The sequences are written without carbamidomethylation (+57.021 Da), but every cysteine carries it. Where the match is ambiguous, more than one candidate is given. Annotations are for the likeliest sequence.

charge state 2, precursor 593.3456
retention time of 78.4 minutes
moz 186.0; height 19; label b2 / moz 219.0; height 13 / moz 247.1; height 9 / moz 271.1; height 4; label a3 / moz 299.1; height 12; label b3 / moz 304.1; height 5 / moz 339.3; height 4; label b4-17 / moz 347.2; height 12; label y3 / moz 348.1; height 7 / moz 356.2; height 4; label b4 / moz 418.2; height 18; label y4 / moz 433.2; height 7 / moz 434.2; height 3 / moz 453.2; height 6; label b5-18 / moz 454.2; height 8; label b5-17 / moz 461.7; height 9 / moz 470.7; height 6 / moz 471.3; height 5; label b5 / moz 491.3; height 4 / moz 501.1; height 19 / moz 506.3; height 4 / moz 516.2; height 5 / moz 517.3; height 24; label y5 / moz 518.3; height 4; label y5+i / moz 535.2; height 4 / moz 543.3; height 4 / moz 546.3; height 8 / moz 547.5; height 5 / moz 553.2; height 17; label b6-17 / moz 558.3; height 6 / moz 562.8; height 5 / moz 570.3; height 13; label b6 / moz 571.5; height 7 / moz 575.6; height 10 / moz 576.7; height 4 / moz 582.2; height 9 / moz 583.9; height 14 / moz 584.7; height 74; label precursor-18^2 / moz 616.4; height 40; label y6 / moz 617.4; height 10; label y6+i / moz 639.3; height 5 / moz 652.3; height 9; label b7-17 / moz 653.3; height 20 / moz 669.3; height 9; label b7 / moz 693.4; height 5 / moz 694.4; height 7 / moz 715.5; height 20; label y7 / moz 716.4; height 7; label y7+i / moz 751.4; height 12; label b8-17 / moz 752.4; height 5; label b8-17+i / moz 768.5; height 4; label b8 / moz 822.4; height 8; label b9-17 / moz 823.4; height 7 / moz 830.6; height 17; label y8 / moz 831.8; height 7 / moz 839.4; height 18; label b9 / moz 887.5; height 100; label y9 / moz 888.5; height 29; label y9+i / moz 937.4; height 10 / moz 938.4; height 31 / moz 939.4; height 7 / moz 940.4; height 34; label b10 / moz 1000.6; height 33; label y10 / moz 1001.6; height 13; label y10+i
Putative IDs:
1) ANIGDVVVATVK, 0.99
Theoretical neutral mass: 1184.6765 Da
Share of listed intensity explained: 69%
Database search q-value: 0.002
Protein: Large ribosomal subunit protein uL14 (rplN, A0A7V9Z9W2)
Organism: Thermaerobacillus caldiproteolyticus
Precursor neutral mass: 1184.677 Da
Order not fixed by the main ion series: A1-N2, V11-K12

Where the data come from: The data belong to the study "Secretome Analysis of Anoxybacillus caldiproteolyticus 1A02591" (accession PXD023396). Source species: Thermaerobacillus caldiproteolyticus. Sample details: strain: 1A02591; material: culture supernatant (secretome); medium: casein medium (0.3% casein, 0.2% yeast extract, artificial seawater, pH 7.5); time: 12 h growth at 55°C; extract: TCA/acetone precipitated proteins, trypsin digest; genome: JAEILW000000000. Digested with trypsin. Acquired on LTQ Orbitrap Elite with CID. MS2 resolution: low (0.5 m/z tolerance).